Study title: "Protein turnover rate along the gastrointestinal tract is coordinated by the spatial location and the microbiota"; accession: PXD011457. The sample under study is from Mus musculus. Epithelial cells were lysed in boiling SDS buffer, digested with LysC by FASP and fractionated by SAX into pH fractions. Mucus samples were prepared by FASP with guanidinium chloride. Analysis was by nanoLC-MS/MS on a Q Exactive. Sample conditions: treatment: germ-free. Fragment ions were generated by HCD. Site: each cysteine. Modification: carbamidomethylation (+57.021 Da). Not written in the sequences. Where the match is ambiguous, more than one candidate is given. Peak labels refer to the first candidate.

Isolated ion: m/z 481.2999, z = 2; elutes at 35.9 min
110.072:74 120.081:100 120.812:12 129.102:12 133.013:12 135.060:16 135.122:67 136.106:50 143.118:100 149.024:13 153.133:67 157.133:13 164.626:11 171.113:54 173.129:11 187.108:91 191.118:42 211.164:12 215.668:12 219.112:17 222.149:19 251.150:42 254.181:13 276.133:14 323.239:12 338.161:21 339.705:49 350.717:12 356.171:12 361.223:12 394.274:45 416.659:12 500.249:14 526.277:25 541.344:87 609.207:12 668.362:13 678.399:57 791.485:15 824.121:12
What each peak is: 110.072 immonium H; 120.081 immonium F; 135.122 y1-H2O; 136.106 y1-NH3; 143.118 a2; 153.133 y1; 171.113 b2; 191.118 internal FA-CO; 219.112 internal FA; 251.150 internal IH; 276.133 internal FAG; 323.239 y3; 339.705 y6^2; 356.171 internal HFA; 394.274 y4; 541.344 y5; 678.399 y6; 791.485 y7
Plausible peptides:
#1 AVIHFAGLK(+6) [0.99]
Chemical formula: C40[13C]6H74N12O10 | Theoretical neutral mass: 960.5852 Da | Bonds covered: 6 of 8 | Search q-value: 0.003 | Protein: UDP-glucose 4-epimerase (Gale, Q8R059) | Location: 83-91 | Neutral mass: 960.585 Da | Residues whose order the peaks leave open: A1-V2, G7-L8